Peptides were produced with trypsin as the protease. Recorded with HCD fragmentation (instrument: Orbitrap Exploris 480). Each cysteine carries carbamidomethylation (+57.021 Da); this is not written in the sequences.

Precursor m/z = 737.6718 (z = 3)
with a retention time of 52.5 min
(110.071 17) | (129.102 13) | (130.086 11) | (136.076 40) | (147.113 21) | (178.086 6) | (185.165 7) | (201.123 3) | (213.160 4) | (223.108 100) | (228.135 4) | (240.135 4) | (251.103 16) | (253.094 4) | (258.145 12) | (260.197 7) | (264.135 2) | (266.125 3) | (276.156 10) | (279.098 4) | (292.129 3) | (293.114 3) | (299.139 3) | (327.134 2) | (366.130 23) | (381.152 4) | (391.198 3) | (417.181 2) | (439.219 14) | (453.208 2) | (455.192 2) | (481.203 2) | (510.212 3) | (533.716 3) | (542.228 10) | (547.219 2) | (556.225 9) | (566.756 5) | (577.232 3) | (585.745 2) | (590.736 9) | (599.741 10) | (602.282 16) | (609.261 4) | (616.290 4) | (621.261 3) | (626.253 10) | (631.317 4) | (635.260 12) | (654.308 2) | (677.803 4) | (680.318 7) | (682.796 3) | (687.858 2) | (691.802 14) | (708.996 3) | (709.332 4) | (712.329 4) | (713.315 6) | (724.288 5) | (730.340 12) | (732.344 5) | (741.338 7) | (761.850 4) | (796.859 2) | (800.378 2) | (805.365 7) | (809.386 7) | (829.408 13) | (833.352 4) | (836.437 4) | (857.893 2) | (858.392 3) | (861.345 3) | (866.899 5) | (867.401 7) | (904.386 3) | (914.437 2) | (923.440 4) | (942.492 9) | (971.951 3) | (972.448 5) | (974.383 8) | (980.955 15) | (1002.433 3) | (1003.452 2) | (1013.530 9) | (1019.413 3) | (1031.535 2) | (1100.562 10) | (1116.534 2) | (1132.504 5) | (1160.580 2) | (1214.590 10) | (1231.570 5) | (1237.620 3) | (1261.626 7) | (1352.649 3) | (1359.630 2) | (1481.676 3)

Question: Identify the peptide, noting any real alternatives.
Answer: SYDLDHQDHSALVQYYEK
Match confidence: confident
Could also be: n/a

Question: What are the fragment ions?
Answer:
| m/z | ion |
|---|---|
| 110.071 | immonium H |
| 129.102 | y1-H2O |
| 130.086 | y1-NH3 |
| 136.076 | immonium Y |
| 147.113 | y1 |
| 185.165 | int. LV-CO |
| 213.160 | int. LV |
| 223.108 | a2 |
| 228.135 | int. VQ |
| 251.103 | b2 |
| 253.094 | int. DH |
| 258.145 | y2-H2O |
| 264.135 | int. QY-CO |
| 266.125 | int. HQ |
| 276.156 | y2 |
| 279.098 | int. YD |
| 292.129 | int. QY |
| 293.114 | int. YE |
| 299.139 | int. YY-CO |
| 327.134 | int. YY |
| 366.130 | b3 |
| 381.152 | int. DHQ |
| 391.198 | int. VQY |
| 439.219 | y3 |
| 455.192 | int. QYY |
| 481.203 | int. DLDH |
| 547.219 | b9-H2O++ |
| 556.225 | b9++ |
| 590.736 | b10-H2O++ |
| 599.741 | b10++ |
| 602.282 | y4 |
| 626.253 | b11-H2O++ |
| 635.260 | b11++ |
| 654.308 | y16+++ |
| 682.796 | b12-H2O++ |
| 691.802 | b12++ |
| 712.329 | y5-H2O |
| 713.315 | y5-NH3 |
| 730.340 | y5 |
| 741.338 | b13++ |
| 796.859 | b14-NH3++ |
| 800.378 | y13-H2O++ |
| 805.365 | b14++ |
| 809.386 | y13++ |
| 829.408 | y6 |
| 857.893 | y14-H2O++ |
| 858.392 | y14-NH3++ |
| 866.899 | y14++ |
| 867.401 | y14++ iso1 |
| 914.437 | y15-H2O++ |
| 923.440 | y15++ |
| 942.492 | y7 |
| 971.951 | y16-H2O++ |
| 972.448 | y16-NH3++ |
| 974.383 | b8 |
| 980.955 | y16++ |
| 1013.530 | y8 |
| 1100.562 | y9 |
| 1237.620 | y10 |
| 1352.649 | y11 |
| 1481.676 | b13 |